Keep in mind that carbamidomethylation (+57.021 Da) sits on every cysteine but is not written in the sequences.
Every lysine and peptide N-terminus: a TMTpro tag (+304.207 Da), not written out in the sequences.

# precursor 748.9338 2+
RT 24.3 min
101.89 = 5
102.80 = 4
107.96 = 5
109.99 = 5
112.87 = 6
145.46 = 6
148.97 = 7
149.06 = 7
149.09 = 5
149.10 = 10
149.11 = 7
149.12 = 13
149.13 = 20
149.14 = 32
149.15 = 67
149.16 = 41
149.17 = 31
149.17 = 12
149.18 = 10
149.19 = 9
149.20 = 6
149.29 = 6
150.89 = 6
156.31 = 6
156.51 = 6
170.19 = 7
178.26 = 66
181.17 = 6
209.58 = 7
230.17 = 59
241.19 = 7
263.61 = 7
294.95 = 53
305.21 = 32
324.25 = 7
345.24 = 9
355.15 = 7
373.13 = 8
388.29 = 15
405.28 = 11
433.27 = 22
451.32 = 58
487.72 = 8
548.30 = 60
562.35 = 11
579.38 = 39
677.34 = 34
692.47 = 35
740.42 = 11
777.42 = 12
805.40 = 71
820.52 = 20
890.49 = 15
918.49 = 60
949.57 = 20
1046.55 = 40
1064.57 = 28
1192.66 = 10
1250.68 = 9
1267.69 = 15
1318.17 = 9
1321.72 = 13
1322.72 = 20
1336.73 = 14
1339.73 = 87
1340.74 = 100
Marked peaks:
mz,ion
305.21,whole tag
373.13,int. DEQ
405.28,a1
433.27,b1
451.32,y1
548.30,b2
562.35,y2-NH3
579.38,y2
677.34,b3
692.47,y3
740.42,parent-NH3++
805.40,b4
820.52,y4
890.49,a5
918.49,b5
949.57,y5
1046.55,b6
ID: QDEQLQK - 99%
Modified residues: only the fixed ones
Monoisotopic mass: 1495.8492 Da
Mass error: +2.6 ppm
Share of listed intensity explained: 38%
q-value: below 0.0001
Source protein: Clathrin light chain A (Clta, O08585)

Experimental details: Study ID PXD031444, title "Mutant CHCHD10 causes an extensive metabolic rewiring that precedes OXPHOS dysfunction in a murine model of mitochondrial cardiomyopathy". In terms of species, the sample is from Mus musculus. The sample: material: heart. Proteins were cut into peptides with trypsin. The instrument was Orbitrap Fusion Lumos, and the fragmentation method was HCD.